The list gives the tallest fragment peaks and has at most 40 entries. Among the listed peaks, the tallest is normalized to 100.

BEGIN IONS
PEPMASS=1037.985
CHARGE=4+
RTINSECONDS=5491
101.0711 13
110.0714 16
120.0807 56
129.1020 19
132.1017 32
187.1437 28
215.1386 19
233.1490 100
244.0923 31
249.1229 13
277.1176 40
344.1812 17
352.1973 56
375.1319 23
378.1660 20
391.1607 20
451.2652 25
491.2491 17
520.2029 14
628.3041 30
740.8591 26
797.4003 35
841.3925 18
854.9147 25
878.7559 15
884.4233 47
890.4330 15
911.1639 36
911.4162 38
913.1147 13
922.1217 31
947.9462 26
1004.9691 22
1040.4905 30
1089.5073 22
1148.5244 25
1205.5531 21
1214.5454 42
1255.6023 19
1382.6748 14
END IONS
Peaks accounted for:
y1	132.10
y2	233.15
b2	215.14
b3	352.20
b4	451.27
b10	1255.60
b10++	628.30
b12++	740.86
b13++	797.40
b14++	854.91
b15++	890.43
b16++	947.95
b17++	1004.97
b18++	1040.49
b20++	1148.52
b21++	1205.55
b23+++	884.42
b24++	1382.67
b24+++	922.12
y3-H2O	344.18
y4-H2O	491.25
a2	187.14
NE internal	244.09
EF-CO internal	249.12
EF internal	277.12
MNE internal	375.13
FET internal	378.17
NEF internal	391.16
NEFE internal	520.20
imm Q	101.07
imm H	110.07
imm F	120.08
Best hit: TIHVC(+57.02)QTRVC(+57.02)PQIDADNATDNKIISESAQMNEFETL (prob. 0.99)
Molecular formula: C172H278N50O63S3 | Calculated mass: 4147.9249 Da | Share of listed intensity explained: 82% | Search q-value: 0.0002 | Organism: Homo sapiens | Neutral mass: 4147.911 Da

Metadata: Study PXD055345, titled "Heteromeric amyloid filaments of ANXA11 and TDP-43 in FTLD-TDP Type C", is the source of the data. Material from Homo sapiens was analysed. The sample: material: prefrontal cortex, sarkosyl-insoluble filament extract; clinical group: FTLD-TDP type C; extract: sarkosyl-insoluble, chymotrypsin digest; fraction: 4. The protease used was chymotrypsin. MS2 spectra: HCD, acquired on Q Exactive Plus.